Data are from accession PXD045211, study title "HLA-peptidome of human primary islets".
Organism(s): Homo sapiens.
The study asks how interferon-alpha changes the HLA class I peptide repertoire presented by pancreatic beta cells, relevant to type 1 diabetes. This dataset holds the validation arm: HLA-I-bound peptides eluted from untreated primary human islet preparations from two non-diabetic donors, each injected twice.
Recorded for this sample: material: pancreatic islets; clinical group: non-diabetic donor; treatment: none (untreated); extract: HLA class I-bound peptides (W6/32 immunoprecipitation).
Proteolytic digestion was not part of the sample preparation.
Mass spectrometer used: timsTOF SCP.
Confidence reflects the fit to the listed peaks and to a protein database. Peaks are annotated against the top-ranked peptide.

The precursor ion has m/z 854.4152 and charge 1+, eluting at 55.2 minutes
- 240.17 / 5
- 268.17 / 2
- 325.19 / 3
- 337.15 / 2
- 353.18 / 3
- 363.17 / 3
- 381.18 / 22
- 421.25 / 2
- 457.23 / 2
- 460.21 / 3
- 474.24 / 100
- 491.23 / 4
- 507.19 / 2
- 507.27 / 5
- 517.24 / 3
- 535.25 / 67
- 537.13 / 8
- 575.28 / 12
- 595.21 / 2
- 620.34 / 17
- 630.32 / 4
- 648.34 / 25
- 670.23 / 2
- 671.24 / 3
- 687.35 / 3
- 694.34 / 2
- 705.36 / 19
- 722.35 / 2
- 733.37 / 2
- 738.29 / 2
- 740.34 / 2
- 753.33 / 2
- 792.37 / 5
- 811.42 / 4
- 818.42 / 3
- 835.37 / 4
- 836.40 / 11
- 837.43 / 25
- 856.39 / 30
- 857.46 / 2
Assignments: y5 at 474.24, y6 +T at 575.28, b4 at 381.18, b6 +PG at 535.25, b7 +L at 648.34, b8 +G at 705.36, b4-H2O at 363.17, b6-H2O at 517.24, b7-H2O at 630.32, a4 at 353.18, a7 at 620.34, p-H2O at 836.40, internal-PGL at 268.17, internal-PGLG at 325.19
Likeliest peptide: [Gln->pyro-Glu]-QPATPGLGM
How sure: confident
Modifications: cyclisation to pyroglutamate on the N-terminus | Calculated mass: 853.4004 Da | Mass error: +8.8 ppm | Matched intensity: 69% | Cleavages seen: 5 of 8 | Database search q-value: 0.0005 | Source protein: Transmembrane emp24 domain-containing protein 9 (TMED9, Q9BVK6) | Taxon: Homo sapiens | Observed mass: 853.408 Da